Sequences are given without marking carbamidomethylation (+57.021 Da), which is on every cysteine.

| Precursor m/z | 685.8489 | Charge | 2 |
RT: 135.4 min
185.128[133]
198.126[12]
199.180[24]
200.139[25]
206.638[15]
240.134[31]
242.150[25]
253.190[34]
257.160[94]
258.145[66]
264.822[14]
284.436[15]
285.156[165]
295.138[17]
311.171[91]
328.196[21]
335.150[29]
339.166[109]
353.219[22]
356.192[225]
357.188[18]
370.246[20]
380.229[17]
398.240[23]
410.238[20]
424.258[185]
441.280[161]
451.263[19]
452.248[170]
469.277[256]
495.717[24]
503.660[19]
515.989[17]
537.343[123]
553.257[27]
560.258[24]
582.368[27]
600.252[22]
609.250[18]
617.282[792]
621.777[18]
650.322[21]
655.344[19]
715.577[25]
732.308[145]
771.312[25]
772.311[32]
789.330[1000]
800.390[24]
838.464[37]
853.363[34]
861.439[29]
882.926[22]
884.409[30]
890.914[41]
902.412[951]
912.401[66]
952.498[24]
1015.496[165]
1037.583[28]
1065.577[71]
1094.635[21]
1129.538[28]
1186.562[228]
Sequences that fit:
#1 ALGNIIGDGPQCR | confident
Theoretical neutral mass: 1369.6772 Da
Precursor neutral mass: 1369.683 Da
Interpreted peaks: y2 (335.150) | y4 (560.258) | y5 (617.282) | y6 (732.308) | y7 (789.330) | y8 (902.412) | y9 (1015.496) | y10 (1129.538) | y11 (1186.562) | y12++ (650.322) | b2 (185.128) | b3 (242.150) | b4 (356.192) | b5 (469.277) | y5-NH3 (600.252) | y7-H2O (771.312) | y7-NH3 (772.311) | y8-H2O (884.409) | b4-NH3 (339.166) | b5-H2O (451.263) | b5-NH3 (452.248) | a4 (328.196) | a5 (441.280) | int LGN (285.156) | int LGNI (398.240)

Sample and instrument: Sample origin: Homo sapiens. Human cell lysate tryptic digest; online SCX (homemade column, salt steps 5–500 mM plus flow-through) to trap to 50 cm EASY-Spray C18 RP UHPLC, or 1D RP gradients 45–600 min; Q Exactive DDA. Fragmentation was done with HCD.